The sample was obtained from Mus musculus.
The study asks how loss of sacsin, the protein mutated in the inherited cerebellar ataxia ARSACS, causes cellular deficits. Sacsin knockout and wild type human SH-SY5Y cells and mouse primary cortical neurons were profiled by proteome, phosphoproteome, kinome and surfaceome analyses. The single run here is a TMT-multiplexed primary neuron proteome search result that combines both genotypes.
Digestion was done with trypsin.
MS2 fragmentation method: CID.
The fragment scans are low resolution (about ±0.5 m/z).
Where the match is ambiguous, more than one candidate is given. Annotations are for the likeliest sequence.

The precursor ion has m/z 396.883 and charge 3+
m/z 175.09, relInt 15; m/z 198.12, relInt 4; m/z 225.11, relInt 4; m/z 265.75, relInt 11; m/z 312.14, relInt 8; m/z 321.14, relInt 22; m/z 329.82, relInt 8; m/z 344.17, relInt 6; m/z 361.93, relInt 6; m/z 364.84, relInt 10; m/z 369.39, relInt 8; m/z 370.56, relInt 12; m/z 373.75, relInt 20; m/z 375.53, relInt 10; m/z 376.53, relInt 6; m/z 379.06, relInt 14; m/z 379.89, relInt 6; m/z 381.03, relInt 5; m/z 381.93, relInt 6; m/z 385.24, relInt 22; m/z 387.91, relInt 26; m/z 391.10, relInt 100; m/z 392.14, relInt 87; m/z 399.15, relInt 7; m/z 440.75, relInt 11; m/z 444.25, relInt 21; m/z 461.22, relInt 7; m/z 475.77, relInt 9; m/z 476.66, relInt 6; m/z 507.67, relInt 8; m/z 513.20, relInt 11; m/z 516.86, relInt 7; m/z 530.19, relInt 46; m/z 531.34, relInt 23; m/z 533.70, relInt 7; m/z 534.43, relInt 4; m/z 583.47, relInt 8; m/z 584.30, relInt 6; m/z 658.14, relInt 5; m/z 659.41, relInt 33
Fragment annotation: 175.09 y(1)+; 265.75 y(4)++; 312.14 y(2)+; 329.82 y(5)++; 391.10 prec-H2O+++; 399.15 y(3)+; 444.25 b(2)+; 507.67 b(7)++; 513.20 y(4)-NH3+ or b(3)-H2O+; 530.19 y(4)+; 659.41 b(4)+
Call: (+229.16)-TLSQMSHR
Match confidence: confident, 99%
Modified residues: a TMT 6/10/11-plex tag on the N-terminus
Molecular formula: C46[13C]4H86N15[15N]O15S
Calculated monoisotopic mass: 1187.6284 Da
Matched intensity: 42%
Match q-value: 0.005
Protein: Rap guanine nucleotide exchange factor 4 (Rapgef4, Q9EQZ6)
Location: 998-1005
Taxon: Mus musculus
Precursor neutral mass: 1187.627 Da